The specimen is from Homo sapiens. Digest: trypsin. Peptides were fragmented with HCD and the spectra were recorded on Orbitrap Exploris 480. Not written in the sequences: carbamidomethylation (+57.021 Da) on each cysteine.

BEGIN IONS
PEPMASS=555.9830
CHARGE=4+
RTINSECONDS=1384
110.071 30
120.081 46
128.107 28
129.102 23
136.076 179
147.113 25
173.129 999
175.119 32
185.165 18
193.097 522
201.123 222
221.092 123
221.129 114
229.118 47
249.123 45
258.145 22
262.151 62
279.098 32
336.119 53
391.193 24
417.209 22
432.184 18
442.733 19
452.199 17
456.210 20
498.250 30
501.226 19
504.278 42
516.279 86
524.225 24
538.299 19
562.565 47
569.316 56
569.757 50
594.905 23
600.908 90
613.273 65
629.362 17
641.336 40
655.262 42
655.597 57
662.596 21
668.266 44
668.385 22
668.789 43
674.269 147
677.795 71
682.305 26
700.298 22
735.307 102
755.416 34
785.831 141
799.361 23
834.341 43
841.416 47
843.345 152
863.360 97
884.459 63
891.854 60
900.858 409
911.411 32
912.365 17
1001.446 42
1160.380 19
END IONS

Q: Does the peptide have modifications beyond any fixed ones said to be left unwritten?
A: Negative.

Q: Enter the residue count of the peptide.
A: It contains 19 residues.

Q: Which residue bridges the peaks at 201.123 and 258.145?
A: Observed difference: 57.022. Matching residue: glycine (G). Residue mass: 57.021.

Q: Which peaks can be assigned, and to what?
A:
imm(H): 110.071
imm(Y): 136.076
a2: 173.129
y1: 175.119
int. GY-CO: 193.097
b2: 201.123
int. GY: 221.092
b3: 258.145
y2: 262.151
int. YD: 279.098
int. GYD: 336.119
y3: 391.193
y11+++: 452.199
y8++: 501.226
y4: 504.278
y13+++: 524.225
y14+++: 562.565
y9++: 569.757
y15+++: 600.908
y10++: 613.273
y5: 641.336
y16+++: 655.262
y16+++ 13C: 655.597
y11-H2O++: 668.789
y17+++: 674.269
y11++: 677.795
y12++: 735.307
y13++: 785.831
y14-H2O++: 834.341
y7: 841.416
y14++: 843.345
y15-H2O++: 891.854
y15++: 900.858
y8: 1001.446

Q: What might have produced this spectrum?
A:
#1 SIGYDDTDESHCAEHIESR: 0.99

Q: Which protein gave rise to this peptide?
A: Perilipin-2 (PLIN2, Q99541), residues 291 to 309.